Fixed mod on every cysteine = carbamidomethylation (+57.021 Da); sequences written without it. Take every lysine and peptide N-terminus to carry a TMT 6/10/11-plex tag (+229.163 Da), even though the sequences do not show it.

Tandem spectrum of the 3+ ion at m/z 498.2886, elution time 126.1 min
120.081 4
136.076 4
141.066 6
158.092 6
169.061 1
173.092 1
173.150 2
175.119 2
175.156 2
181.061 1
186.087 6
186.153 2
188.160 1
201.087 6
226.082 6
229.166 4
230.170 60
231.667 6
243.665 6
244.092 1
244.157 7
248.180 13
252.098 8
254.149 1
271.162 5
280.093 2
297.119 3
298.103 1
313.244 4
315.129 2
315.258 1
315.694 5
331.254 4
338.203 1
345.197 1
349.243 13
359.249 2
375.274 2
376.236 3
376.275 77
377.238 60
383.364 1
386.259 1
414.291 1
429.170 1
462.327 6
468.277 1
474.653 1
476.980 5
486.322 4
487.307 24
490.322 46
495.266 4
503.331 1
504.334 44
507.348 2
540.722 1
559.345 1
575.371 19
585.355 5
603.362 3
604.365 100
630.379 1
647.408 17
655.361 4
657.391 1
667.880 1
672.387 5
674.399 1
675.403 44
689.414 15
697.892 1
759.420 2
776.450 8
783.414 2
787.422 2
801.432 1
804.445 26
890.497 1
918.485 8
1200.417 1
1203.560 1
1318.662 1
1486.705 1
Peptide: FLNAENAQK, 99%
Molecular formula: C61[13C]8H111N15[15N]2O19
Theoretical neutral mass: 1491.8451 Da
Error: -0.8 ppm
Backbone bonds with an ion: 8 of 8
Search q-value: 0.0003
From protein: Ran-specific GTPase-activating protein (RANBP1, P43487)
Position in protein: 142-150
Ions assigned: 120.08 is immonium F, 158.09 is internal-NA-CO, 173.09 is internal-AE-CO, 186.09 is internal-NA, 201.09 is internal-AE, 226.08 is internal-EN-H2O, 230.17 is cleaved tag, 244.09 is internal-EN, 244.16 is y_2-NH3²⁺, 297.12 is internal-NAE-H2O, 315.13 is internal-NAE, 349.24 is a_1, 359.25 is y_1-NH3, 376.28 is y_1, 377.24 is b_1, 429.17 is internal-NAEN, 462.33 is a_2, 486.32 is y_2-H2O, 487.31 is y_2-NH3, 490.32 is b_2, 504.33 is y_2, 575.37 is y_3, 604.37 is b_3, 647.41 is a_4, 657.39 is b_4-H2O, 672.39 is y_4-NH3, 675.40 is b_4, 689.41 is y_4, 776.45 is a_5, 787.42 is b_5-NH3, 801.43 is y_5-NH3, 804.45 is b_5, 890.50 is a_6, 918.49 is b_6

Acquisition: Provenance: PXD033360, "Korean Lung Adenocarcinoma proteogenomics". Organism(s): Homo sapiens. Recorded for this sample: material: lung tissue; clinical group: never-smoker lung adenocarcinoma without EGFR or ALK alteration; extract: tryptic peptides, high-pH reversed-phase fraction, global proteome; fraction: 11. The peptides result from digestion with trypsin. Which instrument and fragmentation? Q Exactive and HCD.